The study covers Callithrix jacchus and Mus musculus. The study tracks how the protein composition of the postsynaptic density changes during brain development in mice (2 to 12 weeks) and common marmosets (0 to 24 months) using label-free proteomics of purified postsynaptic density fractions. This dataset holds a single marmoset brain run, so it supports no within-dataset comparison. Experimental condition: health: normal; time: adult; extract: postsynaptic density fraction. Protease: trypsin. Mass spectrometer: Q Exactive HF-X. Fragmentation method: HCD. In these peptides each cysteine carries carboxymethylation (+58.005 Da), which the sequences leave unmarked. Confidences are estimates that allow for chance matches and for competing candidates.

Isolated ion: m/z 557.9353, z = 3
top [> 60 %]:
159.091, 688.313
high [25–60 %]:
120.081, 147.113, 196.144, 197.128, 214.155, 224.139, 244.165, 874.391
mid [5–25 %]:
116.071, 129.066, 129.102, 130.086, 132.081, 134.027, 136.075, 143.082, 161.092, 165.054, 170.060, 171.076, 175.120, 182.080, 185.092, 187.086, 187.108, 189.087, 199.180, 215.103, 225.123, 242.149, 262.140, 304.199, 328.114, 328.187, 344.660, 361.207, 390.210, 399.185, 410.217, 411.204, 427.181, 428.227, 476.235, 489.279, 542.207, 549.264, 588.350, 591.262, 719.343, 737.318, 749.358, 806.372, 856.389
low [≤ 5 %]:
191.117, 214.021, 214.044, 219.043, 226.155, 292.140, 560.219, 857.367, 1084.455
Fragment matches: y1 at 175.12, y3 at 390.21, y4 at 489.28, y5 at 588.35, y6 at 749.36, y7 at 806.37, b3 at 292.14, b7 at 719.34, b10 at 1084.46, Imm-F at 120.08
Assignment: PGHLQEGFGCVVTNR (confident, 99%)
PTMs: only the fixed ones; Molecular formula: C71H110N22O23S; Mass error: +0.3 ppm; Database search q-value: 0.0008; Neutral mass: 1670.784 Da